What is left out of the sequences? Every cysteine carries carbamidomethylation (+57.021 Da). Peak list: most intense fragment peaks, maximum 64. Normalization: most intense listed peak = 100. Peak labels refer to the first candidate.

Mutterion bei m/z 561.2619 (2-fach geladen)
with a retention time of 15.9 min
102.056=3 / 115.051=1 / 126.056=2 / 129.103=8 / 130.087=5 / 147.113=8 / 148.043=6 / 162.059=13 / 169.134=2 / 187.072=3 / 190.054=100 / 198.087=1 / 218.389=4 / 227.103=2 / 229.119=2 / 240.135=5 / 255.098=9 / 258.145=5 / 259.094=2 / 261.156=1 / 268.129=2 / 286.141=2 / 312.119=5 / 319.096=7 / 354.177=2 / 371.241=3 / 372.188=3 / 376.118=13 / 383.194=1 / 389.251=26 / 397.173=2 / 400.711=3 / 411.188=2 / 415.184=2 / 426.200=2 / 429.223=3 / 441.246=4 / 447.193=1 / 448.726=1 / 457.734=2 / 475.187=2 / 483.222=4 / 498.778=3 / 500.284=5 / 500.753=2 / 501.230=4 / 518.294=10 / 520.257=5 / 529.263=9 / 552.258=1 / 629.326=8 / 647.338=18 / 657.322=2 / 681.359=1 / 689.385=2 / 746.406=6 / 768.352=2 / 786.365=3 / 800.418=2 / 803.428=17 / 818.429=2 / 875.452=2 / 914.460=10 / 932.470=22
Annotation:
147.113	y1
389.251	y2
518.294	y3
647.338	y4
746.406	y5
803.428	y6
932.470	y7
190.054	b1
319.096	b2
376.118	b3
475.187	b4
129.103	y1-H2O
130.087	y1-NH3
371.241	y2-H2O
500.284	y3-H2O
629.326	y4-H2O
914.460	y7-H2O
457.734	y7-H2O++
255.098	b2-CH4SO
312.119	b3-CH4SO
411.188	b4-CH4SO
162.059	a1
447.193	a4
529.263	prec-CH4SO++
552.258	prec-H2O++
187.072	int. EG
229.119	int. VE
259.094	int. EE
268.129	int. EGV-H2O
286.141	int. EGV
354.177	int. EK[GG]-H2O
372.188	int. EK[GG]
415.184	int. EGVE
483.222	int. EEK[GG]-H2O
501.230	int. EEK[GG]
102.056	imm. E
Call: [Acetyl]-M[Oxidation]EGVEEK[GG]K
Conf.: 99%
Chemical formula: C45H76N12O19S | Precursor mass error: +2.0 ppm | Bonds covered: 7 of 7 | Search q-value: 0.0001 | Protein's organism: Homo sapiens

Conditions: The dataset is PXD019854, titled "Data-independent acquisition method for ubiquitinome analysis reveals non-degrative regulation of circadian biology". Organism(s): Homo sapiens. Sample conditions: strain: U2OS; material: cells; treatment: MG132 (proteasome inhibitor); dose: 10 µM; time: 4 h; medium: DMEM with 10% fetal bovine serum; extract: diGly (K-ε-GG) antibody enrichment; fraction: pool P2. The peptides come from proteins digested with trypsin. These are HCD spectra acquired on Q Exactive.